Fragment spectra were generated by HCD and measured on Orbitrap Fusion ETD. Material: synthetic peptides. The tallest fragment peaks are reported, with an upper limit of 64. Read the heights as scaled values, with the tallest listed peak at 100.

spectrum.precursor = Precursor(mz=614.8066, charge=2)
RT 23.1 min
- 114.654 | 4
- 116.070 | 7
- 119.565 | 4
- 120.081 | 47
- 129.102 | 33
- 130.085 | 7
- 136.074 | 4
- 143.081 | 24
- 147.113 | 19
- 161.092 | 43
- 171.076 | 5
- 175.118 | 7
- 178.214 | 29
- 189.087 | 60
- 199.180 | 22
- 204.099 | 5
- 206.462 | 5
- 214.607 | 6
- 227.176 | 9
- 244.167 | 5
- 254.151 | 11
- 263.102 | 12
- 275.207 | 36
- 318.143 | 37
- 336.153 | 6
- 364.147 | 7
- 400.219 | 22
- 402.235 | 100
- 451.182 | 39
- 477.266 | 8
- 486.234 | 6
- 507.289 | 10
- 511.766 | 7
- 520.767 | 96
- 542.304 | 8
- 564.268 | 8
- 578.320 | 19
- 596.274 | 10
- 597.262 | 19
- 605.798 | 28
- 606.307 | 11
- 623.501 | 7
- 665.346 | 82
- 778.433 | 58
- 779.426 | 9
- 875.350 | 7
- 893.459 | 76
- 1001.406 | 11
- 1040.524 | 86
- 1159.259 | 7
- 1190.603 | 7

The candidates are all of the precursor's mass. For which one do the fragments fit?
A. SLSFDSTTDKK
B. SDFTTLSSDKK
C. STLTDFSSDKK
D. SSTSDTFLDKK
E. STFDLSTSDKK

It's E: STFDLSTSDKK. Matches (b and y ions) = 2 for A, 5 for B, 6 for C, 2 for D and 13 for E.

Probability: 99%
Identified fragments: 120.081 (imm. F), 129.102 (y1-H2O), 130.085 (y1-NH3), 147.113 (y1), 161.092 (a2), 171.076 (b2-H2O), 189.087 (b2), 263.102 (FD internal), 275.207 (y2), 318.143 (b3-H2O), 336.153 (b3), 364.147 (TFD internal), 451.182 (b4), 477.266 (y4), 511.766 (y9-H2O^2), 520.767 (y9^2), 564.268 (b5), 578.320 (y5), 605.798 (precursor-H2O^2), 665.346 (y6), 778.433 (y7), 893.459 (y8), 1040.524 (y9)